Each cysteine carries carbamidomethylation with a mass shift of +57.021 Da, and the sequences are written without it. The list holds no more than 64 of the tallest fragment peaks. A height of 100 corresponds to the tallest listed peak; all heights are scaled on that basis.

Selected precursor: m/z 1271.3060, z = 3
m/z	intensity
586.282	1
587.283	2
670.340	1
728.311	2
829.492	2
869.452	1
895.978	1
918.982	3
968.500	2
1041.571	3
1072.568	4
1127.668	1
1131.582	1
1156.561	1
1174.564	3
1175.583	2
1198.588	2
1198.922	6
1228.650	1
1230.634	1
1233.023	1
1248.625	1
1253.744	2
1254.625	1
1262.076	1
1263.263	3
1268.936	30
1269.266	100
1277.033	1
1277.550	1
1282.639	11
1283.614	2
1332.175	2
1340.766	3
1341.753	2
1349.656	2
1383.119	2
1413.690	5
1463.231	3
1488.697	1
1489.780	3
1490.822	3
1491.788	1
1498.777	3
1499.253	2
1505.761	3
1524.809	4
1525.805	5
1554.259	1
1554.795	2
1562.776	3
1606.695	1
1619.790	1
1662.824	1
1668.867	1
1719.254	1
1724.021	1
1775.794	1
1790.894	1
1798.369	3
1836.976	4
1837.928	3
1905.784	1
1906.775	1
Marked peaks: -
What it could be: no confident match
Measured neutral mass: 3810.896 Da

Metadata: Source species: Synechocystis sp. PCC 6803 substr. GT-S. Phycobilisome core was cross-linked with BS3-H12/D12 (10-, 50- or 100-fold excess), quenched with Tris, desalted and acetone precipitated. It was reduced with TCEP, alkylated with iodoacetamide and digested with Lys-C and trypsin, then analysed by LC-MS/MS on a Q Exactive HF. Recorded for this sample: treatment: BS3 chemical cross-linking. Proteins were digested with trypsin. The experiment used Q Exactive HF as its mass spectrometer.